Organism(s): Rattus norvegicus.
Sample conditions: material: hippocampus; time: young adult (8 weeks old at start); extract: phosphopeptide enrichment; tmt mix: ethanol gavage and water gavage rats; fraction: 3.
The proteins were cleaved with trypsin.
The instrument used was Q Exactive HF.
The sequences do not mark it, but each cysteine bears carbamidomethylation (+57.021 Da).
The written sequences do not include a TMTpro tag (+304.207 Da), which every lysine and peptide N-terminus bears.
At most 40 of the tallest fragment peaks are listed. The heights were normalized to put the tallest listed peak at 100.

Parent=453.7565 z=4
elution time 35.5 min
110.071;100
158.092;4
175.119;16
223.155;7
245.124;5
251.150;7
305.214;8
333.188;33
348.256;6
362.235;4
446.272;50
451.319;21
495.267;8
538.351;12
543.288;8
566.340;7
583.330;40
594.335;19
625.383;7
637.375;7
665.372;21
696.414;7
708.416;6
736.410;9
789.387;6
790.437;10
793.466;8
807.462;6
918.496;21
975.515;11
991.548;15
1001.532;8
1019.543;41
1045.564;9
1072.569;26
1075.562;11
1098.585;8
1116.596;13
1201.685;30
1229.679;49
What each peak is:
- imm(H), 110.071
- y4, 446.272
- b8, 1229.679
- b6, 1019.543
- y5, 583.330
- y3, 333.188
- a8, 1201.685
- b5, 918.496
- y1, 175.119
- a6, 991.548
- b7, 1116.596
- b4, 790.437
- y7, 793.466
- b7-H2O, 1098.585
- intact tag, 305.214
- b6-H2O, 1001.532
- LH-CO internal, 223.155
- y6, 696.414
- LH internal, 251.150
- a1, 348.256
- y2-NH3, 245.124
- y1-NH3, 158.092
Top hit: AREEQTPLHIASR [very high, 99%]
Mods: only the fixed ones | Chemical formula: C71[13C]7H131N23[15N]2O24 | Monoisotopic mass: 1810.9974 Da | Precursor error: -0.3 ppm | Bonds covered: 8 of 12 | Measured neutral mass: 1810.997 Da | Residues the ladder does not order: A1-E4, A11-S12